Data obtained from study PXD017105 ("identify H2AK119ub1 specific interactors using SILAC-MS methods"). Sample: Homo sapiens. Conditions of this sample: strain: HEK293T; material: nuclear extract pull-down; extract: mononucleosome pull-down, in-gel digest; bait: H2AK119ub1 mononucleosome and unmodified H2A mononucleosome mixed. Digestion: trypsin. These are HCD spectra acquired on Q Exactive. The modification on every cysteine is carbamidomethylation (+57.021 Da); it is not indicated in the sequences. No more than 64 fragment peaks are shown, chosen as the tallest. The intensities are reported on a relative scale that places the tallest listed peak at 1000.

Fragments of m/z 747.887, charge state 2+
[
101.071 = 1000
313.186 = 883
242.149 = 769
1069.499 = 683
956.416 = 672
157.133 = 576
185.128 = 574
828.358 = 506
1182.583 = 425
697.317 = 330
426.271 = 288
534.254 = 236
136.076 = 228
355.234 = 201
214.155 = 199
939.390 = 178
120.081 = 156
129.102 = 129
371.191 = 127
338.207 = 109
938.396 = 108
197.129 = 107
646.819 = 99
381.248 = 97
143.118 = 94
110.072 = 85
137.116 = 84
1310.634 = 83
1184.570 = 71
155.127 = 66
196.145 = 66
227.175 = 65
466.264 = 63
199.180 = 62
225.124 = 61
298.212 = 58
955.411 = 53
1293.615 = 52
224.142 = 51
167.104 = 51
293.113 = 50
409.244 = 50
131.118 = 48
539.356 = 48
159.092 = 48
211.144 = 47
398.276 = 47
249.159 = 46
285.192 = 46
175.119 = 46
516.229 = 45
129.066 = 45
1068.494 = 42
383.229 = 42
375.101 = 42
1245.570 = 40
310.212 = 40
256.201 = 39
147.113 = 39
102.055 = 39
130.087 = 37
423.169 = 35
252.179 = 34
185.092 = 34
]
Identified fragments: 242.149 [y2+] | 371.191 [y3+] | 534.254 [y4+] | 697.317 [y5+] | 828.358 [y6+] | 956.416 [y7+] | 1069.499 [y8+] | 1182.583 [y9+] | 185.128 [b2+] | 313.186 [b3+] | 426.271 [b4+] | 539.356 [b5+] | 1310.634 [b11+] | 225.124 [y2-NH3+] | 939.390 [y7-NH3+] | 646.819 [y10-H2O++] | 409.244 [b4-NH3+] | 1293.615 [b11-NH3+] | 157.133 [a2+] | 285.192 [a3+] | 398.276 [a4+] | 199.180 [internal-LL-CO] | 227.175 [internal-LL] | 293.113 [internal-YE] | 355.234 [internal-LQL] | 423.169 [internal-QMY] | 101.071 [imm. Q] | 102.055 [imm. E] | 136.076 [imm. Y]
Hits:
1. ALQLLQMYYEGR(+10) (99%)
PTMs: a heavy SILAC label on R12 | Monoisotopic mass: 1493.7576 Da | Explained intensity: 78% | Bond coverage: 10 of 11 | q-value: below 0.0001 | Observed mass: 1493.759 Da